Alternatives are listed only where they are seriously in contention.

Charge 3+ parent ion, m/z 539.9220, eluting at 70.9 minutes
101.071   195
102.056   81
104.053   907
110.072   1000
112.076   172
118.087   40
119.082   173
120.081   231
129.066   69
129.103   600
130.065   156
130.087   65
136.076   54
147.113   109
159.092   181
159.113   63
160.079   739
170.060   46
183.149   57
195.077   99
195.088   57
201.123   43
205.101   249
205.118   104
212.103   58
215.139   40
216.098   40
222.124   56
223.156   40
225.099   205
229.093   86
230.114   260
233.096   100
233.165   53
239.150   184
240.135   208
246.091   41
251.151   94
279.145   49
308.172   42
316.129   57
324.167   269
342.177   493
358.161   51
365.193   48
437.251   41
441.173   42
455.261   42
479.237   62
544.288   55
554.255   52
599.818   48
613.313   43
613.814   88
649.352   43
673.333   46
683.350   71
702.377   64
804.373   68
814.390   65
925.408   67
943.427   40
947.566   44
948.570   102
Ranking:
* MTQKWEMNNIHSV | 99%
Monoisotopic mass: 1616.7439 Da; Precursor error: +0.1 ppm; Share of listed intensity explained: 55%; Bonds covered: 8 of 12; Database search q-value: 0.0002; Protein: N-acetylgalactosaminyltransferase 7 (Galnt7, Q80VA0); Protein positions: 645-657; Organism: Mus musculus; Neutral mass: 1616.744 Da
Matched peaks: 110.072 imm H, 104.053 imm M, 342.177 y3, 324.167 y3-H2O, 230.114 internal TQ, 205.101 a2, 225.099 internal HS, 101.071 imm Q, 159.092 imm W, 205.118 y2, 233.096 b2, 251.151 internal IH, 229.093 internal NN, 102.056 imm E, 683.350 y6, 804.373 b6, 814.390 y7, 479.237 internal NNIH, 212.103 internal TQ-H2O, 316.129 internal WE, 544.288 internal TQKW, 365.193 internal NIH, 455.261 y4, 246.091 internal MN, 437.251 y4-H2O, 943.427 y8, 118.087 y1, 223.156 internal IH-CO

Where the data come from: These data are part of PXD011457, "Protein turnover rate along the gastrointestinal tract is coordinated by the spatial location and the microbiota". The sample was sourced from Mus musculus. Recorded for this sample: fraction: SAX fraction pH 11. Digest: trypsin. Fragmentation mode: HCD.